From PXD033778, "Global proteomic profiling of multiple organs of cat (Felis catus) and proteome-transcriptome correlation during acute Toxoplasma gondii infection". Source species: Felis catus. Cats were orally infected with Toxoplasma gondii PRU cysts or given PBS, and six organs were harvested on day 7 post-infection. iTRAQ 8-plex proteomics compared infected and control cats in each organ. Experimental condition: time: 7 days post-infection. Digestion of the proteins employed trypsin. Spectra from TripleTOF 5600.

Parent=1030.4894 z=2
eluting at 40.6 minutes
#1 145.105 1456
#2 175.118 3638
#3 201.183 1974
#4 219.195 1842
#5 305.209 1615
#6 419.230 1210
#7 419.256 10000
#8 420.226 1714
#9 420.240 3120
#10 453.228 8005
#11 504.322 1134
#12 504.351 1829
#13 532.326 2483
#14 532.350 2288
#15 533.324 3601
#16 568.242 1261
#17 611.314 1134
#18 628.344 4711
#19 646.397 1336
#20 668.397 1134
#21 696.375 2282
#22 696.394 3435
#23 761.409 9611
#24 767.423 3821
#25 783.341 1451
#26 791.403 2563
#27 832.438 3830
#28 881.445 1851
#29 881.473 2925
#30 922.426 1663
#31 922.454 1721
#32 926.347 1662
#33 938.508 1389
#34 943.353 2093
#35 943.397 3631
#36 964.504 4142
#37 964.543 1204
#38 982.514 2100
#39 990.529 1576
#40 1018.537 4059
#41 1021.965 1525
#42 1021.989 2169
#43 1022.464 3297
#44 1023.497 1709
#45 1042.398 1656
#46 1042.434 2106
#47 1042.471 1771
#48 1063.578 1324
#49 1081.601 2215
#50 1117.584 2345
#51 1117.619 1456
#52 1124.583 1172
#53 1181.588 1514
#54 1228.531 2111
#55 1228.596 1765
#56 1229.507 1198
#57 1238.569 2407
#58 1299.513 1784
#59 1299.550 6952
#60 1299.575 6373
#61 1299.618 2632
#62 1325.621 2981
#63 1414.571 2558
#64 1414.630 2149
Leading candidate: (+304.21)-NINDAWVC(+57.02)TNDMFR
Reliability: 99%
Also possible: none in contention
Modifications: an iTRAQ 8-plex tag on the N-terminus and carbamidomethylation on C8; Formula: C81[13C]7H134N25[15N]O27S2; Explained intensity: 44%; Protein: NTF2-related export protein (NUTF2, A0ABI7W8F0); Location: 130-143; Measured neutral mass: 2058.964 Da; Order not shown by the fragments: T9-N10, M12-F13
Identified fragments:
#1 145.105 1456 n/a
#2 175.118 3638 y1
#3 201.183 1974 n/a
#4 219.195 1842 n/a
#5 305.209 1615 tag ion
#6 419.230 1210 n/a
#7 419.256 10000 b1
#8 420.226 1714 n/a
#9 420.240 3120 n/a
#10 453.228 8005 y3
#11 504.322 1134 n/a
#12 504.351 1829 a2
#13 532.326 2483 b2
#14 532.350 2288 n/a
#15 533.324 3601 n/a
#16 568.242 1261 y4
#17 611.314 1134 n/a
#18 628.344 4711 n/a
#19 646.397 1336 n/a
#20 668.397 1134 n/a
#21 696.375 2282 n/a
#22 696.394 3435 n/a
#23 761.409 9611 b4
#24 767.423 3821 n/a
#25 783.341 1451 y6
#26 791.403 2563 n/a
#27 832.438 3830 b5
#28 881.445 1851 n/a
#29 881.473 2925 n/a
#30 922.426 1663 n/a
#31 922.454 1721 n/a
#32 926.347 1662 y7-NH3
#33 938.508 1389 n/a
#34 943.353 2093 y7
#35 943.397 3631 n/a
#36 964.504 4142 n/a
#37 964.543 1204 n/a
#38 982.514 2100 n/a
#39 990.529 1576 a6
#40 1018.537 4059 b6
#41 1021.965 1525 precursor-NH3^2
#42 1021.989 2169 n/a
#43 1022.464 3297 precursor-NH3^2 M+1
#44 1023.497 1709 n/a
#45 1042.398 1656 n/a
#46 1042.434 2106 y8
#47 1042.471 1771 n/a
#48 1063.578 1324 n/a
#49 1081.601 2215 n/a
#50 1117.584 2345 b7
#51 1117.619 1456 n/a
#52 1124.583 1172 n/a
#53 1181.588 1514 n/a
#54 1228.531 2111 y9
#55 1228.596 1765 n/a
#56 1229.507 1198 n/a
#57 1238.569 2407 n/a
#58 1299.513 1784 n/a
#59 1299.550 6952 y10
#60 1299.575 6373 n/a
#61 1299.618 2632 n/a
#62 1325.621 2981 n/a
#63 1414.571 2558 y11
#64 1414.630 2149 n/a